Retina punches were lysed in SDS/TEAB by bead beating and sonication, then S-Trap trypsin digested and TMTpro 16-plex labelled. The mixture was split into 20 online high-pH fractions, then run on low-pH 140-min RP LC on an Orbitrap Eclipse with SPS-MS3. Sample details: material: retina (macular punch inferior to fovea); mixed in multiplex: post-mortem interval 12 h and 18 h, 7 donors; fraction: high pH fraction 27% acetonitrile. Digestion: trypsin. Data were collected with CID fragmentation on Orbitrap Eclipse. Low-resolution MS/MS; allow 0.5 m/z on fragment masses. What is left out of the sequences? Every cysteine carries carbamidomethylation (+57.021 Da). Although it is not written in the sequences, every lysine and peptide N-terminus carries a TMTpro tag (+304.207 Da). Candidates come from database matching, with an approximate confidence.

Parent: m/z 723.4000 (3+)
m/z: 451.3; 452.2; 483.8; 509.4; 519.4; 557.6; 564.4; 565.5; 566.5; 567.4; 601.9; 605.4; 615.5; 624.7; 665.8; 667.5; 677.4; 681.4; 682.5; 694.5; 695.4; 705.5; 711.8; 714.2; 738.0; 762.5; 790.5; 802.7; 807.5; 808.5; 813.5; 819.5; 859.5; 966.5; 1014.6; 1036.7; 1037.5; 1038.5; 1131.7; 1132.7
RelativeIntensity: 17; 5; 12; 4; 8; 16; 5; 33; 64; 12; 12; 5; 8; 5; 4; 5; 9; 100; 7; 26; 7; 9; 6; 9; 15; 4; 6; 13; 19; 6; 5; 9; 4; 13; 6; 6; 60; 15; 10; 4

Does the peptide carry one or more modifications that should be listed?
No modifications to list.

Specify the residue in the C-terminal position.
Lysine, written K.

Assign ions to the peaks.
451.3 [y1], 565.5 [y2], 694.5 [y3], 807.5 [y4], 1131.7 [y7], 566.5 [y7^2], 601.9 [y8^2], 705.5 [b4], 762.5 [b5], 819.5 [b6], 966.5 [b7], 483.8 [b7^2], 1037.5 [b8], 519.4 [b8^2], 681.4 [b11^2], 738.0 [b12^2], 802.7 [b13^2], 859.5 [b14^2], 790.5 [y4-NH3], 557.6 [y7-H2O^2], 677.4 [y3-NH3 or a4], 452.2 [y1 isotope], 695.4 [y3 isotope], 808.5 [y4 isotope], 1038.5 [b8 isotope], 1132.7 [y7 isotope]

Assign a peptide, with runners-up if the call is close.
VGDEGGFAPNILENK (prob. 99%)

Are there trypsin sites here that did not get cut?
No site was missed.

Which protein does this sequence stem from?
Alpha-enolase (ENO1, P06733), residues 207 to 221.

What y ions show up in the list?
y1, y2, y3, y4, y7 and y8.